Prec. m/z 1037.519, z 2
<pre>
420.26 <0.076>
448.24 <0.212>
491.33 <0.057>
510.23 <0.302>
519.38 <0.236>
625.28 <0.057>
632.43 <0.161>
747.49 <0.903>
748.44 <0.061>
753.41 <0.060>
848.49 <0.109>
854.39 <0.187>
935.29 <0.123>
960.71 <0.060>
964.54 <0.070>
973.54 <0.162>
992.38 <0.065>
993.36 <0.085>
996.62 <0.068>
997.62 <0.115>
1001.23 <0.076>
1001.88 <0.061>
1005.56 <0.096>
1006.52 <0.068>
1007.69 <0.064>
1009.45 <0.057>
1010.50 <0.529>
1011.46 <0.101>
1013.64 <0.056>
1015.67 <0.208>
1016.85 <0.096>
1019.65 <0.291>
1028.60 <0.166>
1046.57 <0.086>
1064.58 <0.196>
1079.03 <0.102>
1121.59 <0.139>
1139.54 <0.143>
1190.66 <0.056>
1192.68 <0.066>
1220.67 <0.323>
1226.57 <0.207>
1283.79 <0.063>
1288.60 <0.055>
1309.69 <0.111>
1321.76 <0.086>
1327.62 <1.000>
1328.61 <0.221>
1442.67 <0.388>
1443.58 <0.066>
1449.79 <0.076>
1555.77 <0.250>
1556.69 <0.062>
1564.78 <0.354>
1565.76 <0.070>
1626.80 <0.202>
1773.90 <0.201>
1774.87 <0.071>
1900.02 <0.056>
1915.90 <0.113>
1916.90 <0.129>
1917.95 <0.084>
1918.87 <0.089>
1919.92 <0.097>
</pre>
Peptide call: [+229.1629]-AFALDTSEGVTQDTFSR (confidence 0.99)
PTMs: a TMT 6/10/11-plex tag on the N-terminus
Chemical formula: C87[13C]4H141N22[15N]O32
Matched intensity: 75%
Bonds covered: 14 of 16
Protein: Collagen alpha-3(VI) chain (Col6a3, E9PWQ3)
Residues: 2401-2417
Taxon: Mus musculus
Precursor neutral mass: 2073.023 Da
Termini: one end was not made by the enzyme
Order taken from the database: T14-S16
Ions assigned:
<pre>
420.26 <0.076> "a2"
448.24 <0.212> "b2"
491.33 <0.057> "a3"
510.23 <0.302> "y4"
519.38 <0.236> "b3"
625.28 <0.057> "y5"
632.43 <0.161> "b4"
747.49 <0.903> "b5"
748.44 <0.061> "b5 M+1"
753.41 <0.060> "y6"
848.49 <0.109> "b6"
854.39 <0.187> "y7"
935.29 <0.123> "none"
960.71 <0.060> "none"
964.54 <0.070> "none"
973.54 <0.162> "none"
992.38 <0.065> "y9-H2O"
993.36 <0.085> "none"
996.62 <0.068> "none"
997.62 <0.115> "none"
1001.23 <0.076> "none"
1001.88 <0.061> "none"
1005.56 <0.096> "none"
1006.52 <0.068> "none"
1007.69 <0.064> "none"
1009.45 <0.057> "none"
1010.50 <0.529> "y9"
1011.46 <0.101> "y9 M+1"
1013.64 <0.056> "none"
1015.67 <0.208> "none"
1016.85 <0.096> "none"
1019.65 <0.291> "none"
1028.60 <0.166> "p-H2O²⁺"
1046.57 <0.086> "b8-H2O"
1064.58 <0.196> "b8"
1079.03 <0.102> "none"
1121.59 <0.139> "b9"
1139.54 <0.143> "y10"
1190.66 <0.056> "none"
1192.68 <0.066> "a10"
1220.67 <0.323> "b10"
1226.57 <0.207> "y11"
1283.79 <0.063> "none"
1288.60 <0.055> "none"
1309.69 <0.111> "y12-H2O"
1321.76 <0.086> "b11"
1327.62 <1.000> "y12"
1328.61 <0.221> "y12 M+1"
1442.67 <0.388> "y13"
1443.58 <0.066> "y13 M+1"
1449.79 <0.076> "b12"
1555.77 <0.250> "y14"
1556.69 <0.062> "y14 M+1"
1564.78 <0.354> "b13"
1565.76 <0.070> "b13 M+1"
1626.80 <0.202> "y15"
1773.90 <0.201> "y16"
1774.87 <0.071> "y16 M+1"
1900.02 <0.056> "b16"
1915.90 <0.113> "none"
1916.90 <0.129> "none"
1917.95 <0.084> "none"
1918.87 <0.089> "none"
1919.92 <0.097> "none"
</pre>

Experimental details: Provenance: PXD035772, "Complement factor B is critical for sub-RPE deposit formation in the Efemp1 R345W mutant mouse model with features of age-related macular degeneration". Organism: Mus musculus. Cleavage enzyme: trypsin. Data were collected with CID fragmentation on Orbitrap Fusion Lumos. Low-resolution MS/MS; allow 0.5 m/z on fragment masses.